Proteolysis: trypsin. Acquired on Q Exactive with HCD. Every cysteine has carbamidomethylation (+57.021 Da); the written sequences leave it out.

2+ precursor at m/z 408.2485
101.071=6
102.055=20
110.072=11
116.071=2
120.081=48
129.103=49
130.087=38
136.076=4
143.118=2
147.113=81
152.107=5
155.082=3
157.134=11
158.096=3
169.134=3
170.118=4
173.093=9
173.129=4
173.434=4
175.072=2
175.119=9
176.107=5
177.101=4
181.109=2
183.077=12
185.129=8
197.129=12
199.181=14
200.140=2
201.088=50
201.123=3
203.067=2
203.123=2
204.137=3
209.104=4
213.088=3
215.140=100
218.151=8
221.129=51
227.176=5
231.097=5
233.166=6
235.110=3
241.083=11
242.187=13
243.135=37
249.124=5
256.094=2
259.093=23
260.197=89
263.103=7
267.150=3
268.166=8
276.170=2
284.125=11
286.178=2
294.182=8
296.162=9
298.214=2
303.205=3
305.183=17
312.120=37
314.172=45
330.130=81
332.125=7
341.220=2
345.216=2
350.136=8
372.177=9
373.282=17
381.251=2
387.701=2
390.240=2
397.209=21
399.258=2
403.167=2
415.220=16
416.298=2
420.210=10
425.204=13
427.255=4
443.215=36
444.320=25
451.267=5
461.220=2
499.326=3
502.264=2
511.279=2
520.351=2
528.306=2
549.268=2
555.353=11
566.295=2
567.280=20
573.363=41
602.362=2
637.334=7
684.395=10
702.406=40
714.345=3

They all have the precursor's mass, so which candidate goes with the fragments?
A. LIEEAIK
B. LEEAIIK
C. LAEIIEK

B - LEEAIIK. Ion matches (b and y): 4 for A, 9 for B and 5 for C.

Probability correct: 0.90
Not ruled out: LEEALLK, probability 0.05
Fragment annotation under the best match: 147.113: y1; 260.197: y2; 373.282: y3; 444.320: y4; 573.363: y5; 702.406: y6; 243.135: b2; 372.177: b3; 443.215: b4; 129.103: y1-H2O; 130.087: y1-NH3; 242.187: y2-H2O; 555.353: y5-H2O; 684.395: y6-H2O; 425.204: b4-H2O; 215.140: a2; 415.220: a4; 296.162: EAI-H2O internal; 298.214: AII internal; 312.120: EEA-H2O internal; 314.172: EAI internal; 330.130: EEA internal; 427.255: EAII internal; 102.055: E immonium